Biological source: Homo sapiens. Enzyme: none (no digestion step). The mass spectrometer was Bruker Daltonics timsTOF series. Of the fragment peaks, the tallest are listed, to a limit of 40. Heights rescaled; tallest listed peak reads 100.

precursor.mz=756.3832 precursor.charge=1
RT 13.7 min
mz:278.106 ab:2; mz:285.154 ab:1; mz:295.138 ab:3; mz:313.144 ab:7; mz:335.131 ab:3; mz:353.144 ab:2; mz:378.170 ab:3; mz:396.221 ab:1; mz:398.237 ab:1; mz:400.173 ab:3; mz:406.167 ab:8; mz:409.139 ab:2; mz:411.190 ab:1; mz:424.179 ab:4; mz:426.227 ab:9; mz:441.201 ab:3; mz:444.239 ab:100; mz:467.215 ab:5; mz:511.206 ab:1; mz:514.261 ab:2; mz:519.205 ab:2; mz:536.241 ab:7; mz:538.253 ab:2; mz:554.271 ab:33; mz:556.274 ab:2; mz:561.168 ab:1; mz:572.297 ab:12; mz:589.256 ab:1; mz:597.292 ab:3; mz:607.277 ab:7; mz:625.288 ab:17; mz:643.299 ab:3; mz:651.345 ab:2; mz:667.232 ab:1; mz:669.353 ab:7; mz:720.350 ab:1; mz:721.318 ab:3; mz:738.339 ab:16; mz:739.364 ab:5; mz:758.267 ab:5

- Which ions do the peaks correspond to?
  - 285.15: a3
- 313.14: b3
- 426.23: y5-H2O
- 444.24: y5
- 467.22: b5
- 536.24: b6-H2O
- 538.25: internal-PQPGSA
- 554.27: b6
- 572.30: y6
- 597.29: a7
- 607.28: b7-H2O
- 625.29: b7
- 651.35: y7-H2O
- 669.35: y7
- 739.36: precursor-NH3

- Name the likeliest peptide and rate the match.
  SPQPGSAL [confident]

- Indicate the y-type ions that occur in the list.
  y5, y6 and y7.

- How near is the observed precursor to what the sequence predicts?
  Error -7.2 ppm vs. calculated m/z 756.3886.

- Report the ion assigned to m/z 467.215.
  Ion b5 is the peak at m/z 467.215: the first 5 residues (SPQPG), charge 1+.